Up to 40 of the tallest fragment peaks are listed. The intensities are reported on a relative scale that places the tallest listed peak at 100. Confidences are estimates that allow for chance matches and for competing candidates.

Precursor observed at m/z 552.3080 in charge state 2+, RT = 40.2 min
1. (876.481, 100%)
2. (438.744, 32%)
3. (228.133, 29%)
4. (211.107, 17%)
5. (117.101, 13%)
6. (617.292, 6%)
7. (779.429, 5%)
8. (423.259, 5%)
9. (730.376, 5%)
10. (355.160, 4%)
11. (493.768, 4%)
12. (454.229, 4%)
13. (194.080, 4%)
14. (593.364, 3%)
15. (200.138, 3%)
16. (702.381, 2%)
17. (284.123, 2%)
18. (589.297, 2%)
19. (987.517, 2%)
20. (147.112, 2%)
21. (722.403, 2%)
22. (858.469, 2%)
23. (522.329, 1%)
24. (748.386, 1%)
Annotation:
| m/z | ion |
|---|---|
| 147.112 | y1 |
| 423.259 | y3 |
| 522.329 | y4 |
| 593.364 | y5 |
| 722.403 | y6 |
| 779.429 | y7 |
| 876.481 | y8 |
| 438.744 | y8^2 |
| 228.133 | b2 |
| 858.469 | y8-H2O |
| 987.517 | y9-NH3 |
| 493.768 | y9-H2O^2 |
| 211.107 | b2-NH3 |
| 200.138 | a2 |
| 284.123 | int(PGE) |
| 355.160 | int(PGEA) |
| 454.229 | int(PGEAV) |
| 617.292 | int(PGEAVY) |
Top candidate: VQPGEAVYLK (0.99)
Modifications: none
Calculated mass: 1102.6023 Da
Share of listed intensity explained: 89%
Bonds covered: 7 of 9
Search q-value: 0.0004
Order not fixed by the main ion series: V1-Q2, Y8-L9

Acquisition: The study covers Yarrowia lipolytica and Rhodotorula toruloides. Digested with trypsin. Frag. method: HCD.